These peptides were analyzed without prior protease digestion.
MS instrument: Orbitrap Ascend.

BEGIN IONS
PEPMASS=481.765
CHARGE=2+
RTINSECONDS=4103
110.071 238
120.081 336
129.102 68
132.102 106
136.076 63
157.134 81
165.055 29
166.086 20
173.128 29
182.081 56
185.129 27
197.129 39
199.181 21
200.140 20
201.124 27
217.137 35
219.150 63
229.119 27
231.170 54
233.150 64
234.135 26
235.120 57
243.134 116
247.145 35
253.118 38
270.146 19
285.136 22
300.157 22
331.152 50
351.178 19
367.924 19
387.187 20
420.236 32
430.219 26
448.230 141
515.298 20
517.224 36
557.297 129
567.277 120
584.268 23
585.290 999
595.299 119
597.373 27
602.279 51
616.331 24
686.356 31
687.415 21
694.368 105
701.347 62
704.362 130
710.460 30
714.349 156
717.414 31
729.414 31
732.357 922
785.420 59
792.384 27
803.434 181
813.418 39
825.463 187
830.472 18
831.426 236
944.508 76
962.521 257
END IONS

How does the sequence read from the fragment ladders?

From precursor m/z 481.765 and charge 2+, the neutral mass comes to 961.515 Da.

In the y series, reading runs from the C-terminus and begins at water plus a proton (19.018):
y1 132.102: +113.084 = L/I
y2 231.170: +99.068 = V
y4 515.298: +284.128 = a gap (could be F + H, in either order)
y? 825.463: +310.165 = a gap that this step does not resolve
Step from the final y ion to the whole peptide (MH+): 137.06 = H

b-ion series, N-terminus onward, starting at 1.007 (a proton):
b2 235.120: +234.113 = a gap (could be A + Y, or F + S, or H + P, in either order)
b4 448.230: +213.110 = a gap (could be G + R, or N + V, in either order)
b5 585.290: +137.060 = H
b6 732.357: +147.067 = F
b7 831.426: +99.069 = V
Last b ion to MH+ minus water: 113.09 = L/I

From b 235.120, y 825.463 and the neutral mass: 97.05 = P

These steps get as far as HP(213.110 Da)HFVL, leaving the gaps open. L stands for leucine or isoleucine, which have the same mass.

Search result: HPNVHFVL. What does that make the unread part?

213.110 Da is NV, whose residues add up to 213.111.
The whole peptide comes to 961.513 Da, against 961.515 measured.

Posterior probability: 99%
Fragment matches: 110.07: immonium H, 120.08: immonium F, 132.10: y1, 219.15: int. FV-CO, 231.17: y2, 235.12: b2, 247.15: int. FV, 285.14: int. HF, 331.15: b3-H2O, 351.18: int. NVH, 420.24: a4, 430.22: b4-H2O, 448.23: b4, 515.30: y4, 557.30: a5, 567.28: b5-H2O, 585.29: b5, 595.30: int. PNVHF, 694.37: int. PNVHFV, 704.36: a6, 714.35: b6-H2O, 732.36: b6, 803.43: a7, 813.42: b7-H2O, 825.46: y7, 831.43: b7, 962.52: precursor